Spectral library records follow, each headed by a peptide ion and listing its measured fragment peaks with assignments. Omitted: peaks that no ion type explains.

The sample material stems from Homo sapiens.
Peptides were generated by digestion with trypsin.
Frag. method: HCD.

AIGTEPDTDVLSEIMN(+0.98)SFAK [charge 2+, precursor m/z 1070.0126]
120.081 = 0.09 (Imm-F)
129.103 = 0.06 (y1-H2O)
130.086 = 0.07 (y1-NH3)
141.066 = 0.12 (int GT-H2O)
147.113 = 0.12 (y1)
157.134 = 0.33 (a2)
159.077 = 0.13 (int GT)
185.128 = 0.12 (b2)
213.088 = 0.07 (int PD)
218.150 = 0.05 (y2)
270.109 = 0.32 (int GTE-H2O)
288.120 = 0.10 (int GTE)
314.136 = 0.10 (int PDT)
325.188 = 0.12 (b4-H2O)
343.200 = 0.15 (b4)
365.219 = 0.30 (y3)
429.163 = 0.12 (int PDTD)
444.247 = 0.11 (a5)
452.252 = 0.63 (y4)
454.231 = 1.00 (b5-H2O)
472.242 = 0.44 (b5)
567.278 = 0.66 (y5)
698.323 = 0.58 (y6)
811.406 = 0.32 (y7)
1027.482 = 0.55 (y9)
1140.558 = 0.42 (y10)
1354.664 = 0.11 (y12)
1667.796 = 0.67 (y15)
1668.788 = 0.78 (y15+i)
Reliability: 99%

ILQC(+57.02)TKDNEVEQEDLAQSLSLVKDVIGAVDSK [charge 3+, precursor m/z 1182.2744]
129.102 = 0.40 (y1-H2O)
147.112 = 0.32 (y1)
199.180 = 0.46 (a2)
227.174 = 0.29 (b2)
234.144 = 1.00 (y2)
349.172 = 0.67 (y3)
355.126 = 0.16 (int QED-H2O)
355.233 = 0.34 (b3)
373.136 = 0.20 (int QED)
448.239 = 0.15 (y4)
502.177 = 0.17 (int EQED)
576.299 = 0.92 (y6)
665.884 = 0.26 (y13^2)
689.380 = 0.25 (y7)
788.452 = 0.37 (y8)
865.488 = 0.30 (y17^2)
903.485 = 0.34 (y9)
1031.573 = 0.64 (y10)
1102.519 = 0.22 (b9)
1130.643 = 0.40 (y11)
1201.589 = 0.26 (b10)
1330.633 = 0.34 (b11)
1330.769 = 0.34 (y13)
1331.772 = 0.37 (y13+i)
1443.845 = 0.22 (y14)
1530.878 = 0.40 (y15)
1658.952 = 0.26 (y16)
1729.986 = 0.37 (y17)
Reliability: 99%

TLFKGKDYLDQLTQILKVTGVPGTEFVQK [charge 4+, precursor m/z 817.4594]
120.081 = 0.08 (Imm-F)
129.103 = 0.29 (y1-H2O)
155.082 = 0.04 (int PG)
187.144 = 0.39 (a2)
215.140 = 0.20 (b2)
230.114 = 0.05 (int TQ)
242.186 = 0.05 (int LK)
244.093 = 0.05 (int DQ)
257.160 = 0.05 (y2-H2O)
258.146 = 0.08 (y2-NH3)
275.172 = 0.06 (y2)
276.171 = 0.07 (int FK)
343.197 = 0.08 (int QLT)
362.209 = 0.04 (b3)
374.243 = 0.06 (y3)
385.171 = 0.07 (int PGTE)
386.240 = 0.04 (int KVTG)
444.237 = 0.09 (y8-H2O^2)
453.241 = 0.53 (y8^2)
521.311 = 0.08 (y4)
532.240 = 0.08 (int PGTEF)
591.315 = 0.05 (b10^2)
631.306 = 0.10 (int PGTEFV)
655.345 = 0.04 (b11^2)
711.888 = 0.06 (b12^2)
751.399 = 0.06 (y6)
755.093 = 0.04 (b20^3)
808.420 = 0.17 (y7)
826.438 = 0.09 (b14^2)
882.982 = 0.07 (b15^2)
883.482 = 0.10 (b15^2+i)
887.454 = 0.04 (y8-H2O)
888.453 = 0.06 (y8-NH3)
905.474 = 1.00 (y8)
923.031 = 0.09 (y17^2)
939.523 = 0.10 (b16^2)
1061.569 = 0.12 (y10)
1066.602 = 0.06 (b9)
1123.629 = 0.04 (b20-NH3^2)
1132.141 = 0.09 (b20^2)
1162.610 = 0.15 (y11)
1181.667 = 0.18 (b21^2)
1261.683 = 0.07 (y12)
1389.774 = 0.04 (y13)
Reliability: 99%

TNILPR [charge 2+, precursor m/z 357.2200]
158.096 = 0.02 (y1-NH3)
175.122 = 0.28 (y1)
188.106 = 0.07 (a2)
198.090 = 0.05 (b2-H2O)
199.075 = 0.11 (b2-NH3)
199.184 = 0.04 (int IL-CO)
200.143 = 0.08 (int NI-CO)
216.102 = 0.56 (b2)
227.179 = 0.02 (int IL)
228.138 = 0.03 (int NI)
254.167 = 0.03 (y2-H2O)
255.150 = 0.23 (y2-NH3)
272.177 = 0.95 (y2)
312.160 = 0.06 (b3-NH3)
329.187 = 0.05 (b3)
348.716 = 0.01 (prec-NH3^2)
367.252 = 0.02 (y3-H2O)
368.236 = 0.03 (y3-NH3)
385.263 = 0.70 (y3)
498.349 = 1.00 (y4)
595.368 = 0.24 (y5-NH3)
612.394 = 0.29 (y5)
Reliability: 99%

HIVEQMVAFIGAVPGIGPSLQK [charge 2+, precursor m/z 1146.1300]
120.081 = 0.08 (Imm-F)
129.103 = 0.08 (y1-H2O)
130.087 = 0.06 (y1-NH3)
147.113 = 0.08 (y1)
223.156 = 0.24 (a2)
251.151 = 0.24 (b2)
268.166 = 0.07 (int AVP)
275.172 = 0.05 (y2)
332.209 = 0.16 (b3-H2O)
350.219 = 0.13 (b3)
479.265 = 0.09 (b4)
572.342 = 0.10 (y5)
607.318 = 0.11 (b5)
629.365 = 0.29 (y6)
738.362 = 0.21 (b6)
837.433 = 0.22 (b7)
878.502 = 0.08 (y9-H2O)
896.522 = 1.00 (y9)
908.468 = 0.20 (b8)
995.584 = 0.12 (y10)
1055.537 = 0.20 (b9)
1123.654 = 0.24 (y12)
1168.621 = 0.14 (b10)
1236.724 = 0.08 (y13)
1296.688 = 0.12 (b12)
1383.801 = 0.08 (y14)
1395.747 = 0.12 (b13)
1454.838 = 0.15 (y15)
1553.902 = 0.05 (y16)
Reliability: 99%